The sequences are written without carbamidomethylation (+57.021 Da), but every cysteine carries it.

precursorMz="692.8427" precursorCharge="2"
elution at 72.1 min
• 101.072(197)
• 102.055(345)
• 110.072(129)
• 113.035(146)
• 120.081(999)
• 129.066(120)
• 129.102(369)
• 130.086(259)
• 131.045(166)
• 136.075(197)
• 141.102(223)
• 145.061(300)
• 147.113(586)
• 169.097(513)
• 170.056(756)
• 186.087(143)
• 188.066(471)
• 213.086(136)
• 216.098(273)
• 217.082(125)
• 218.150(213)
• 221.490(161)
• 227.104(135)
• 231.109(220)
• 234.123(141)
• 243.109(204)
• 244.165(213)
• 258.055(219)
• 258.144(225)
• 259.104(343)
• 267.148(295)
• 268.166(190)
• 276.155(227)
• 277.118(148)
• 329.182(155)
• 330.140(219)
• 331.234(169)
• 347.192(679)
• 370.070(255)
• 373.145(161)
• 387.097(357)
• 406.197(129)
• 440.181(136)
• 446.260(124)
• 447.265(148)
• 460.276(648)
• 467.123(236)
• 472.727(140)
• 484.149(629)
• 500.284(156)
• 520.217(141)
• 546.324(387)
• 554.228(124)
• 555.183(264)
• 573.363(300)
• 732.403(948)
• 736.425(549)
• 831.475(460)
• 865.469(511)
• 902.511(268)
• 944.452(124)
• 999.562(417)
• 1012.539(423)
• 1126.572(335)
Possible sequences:
#1 (+43.01)-SGANFEYIIAEK: firm, 99%
Calculated monoisotopic mass: 1383.6670 Da; Error: +2.7 ppm; Organism: Homo sapiens; Neutral mass: 1383.671 Da; Residues whose order the peaks leave open: none
Ion assignments: 120.081 imm(F) | 170.056 b2-18 | 347.192 y3 | 460.276 y4 | 147.113 y1 | 736.425 y6 | 865.469 y7 | 188.066 b2 | 1012.539 y8 | 129.102 y1-18 | 102.055 imm(E) | 259.104 b3 | 1126.572 y9 | 573.363 y5 | 130.086 y1-17 | 276.155 y2 | 258.144 y2-18 | 231.109 a3 | 243.109 int GAN | 101.072 int GA-28 | 136.075 imm(Y) | 131.045 b1 | 373.145 b4 | 329.182 y3-18 | 277.118 int FE | 186.087 int AN | 520.217 b5 | 440.181 int FEY | 406.197 int EYI | 554.228 int NFEY | 129.066 int GA

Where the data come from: The sample under study is from Homo sapiens. Recorded for this sample: material: liver tissue; method: LC-MS/MS, Q Exactive HF. The technique used to fragment the peptides was HCD.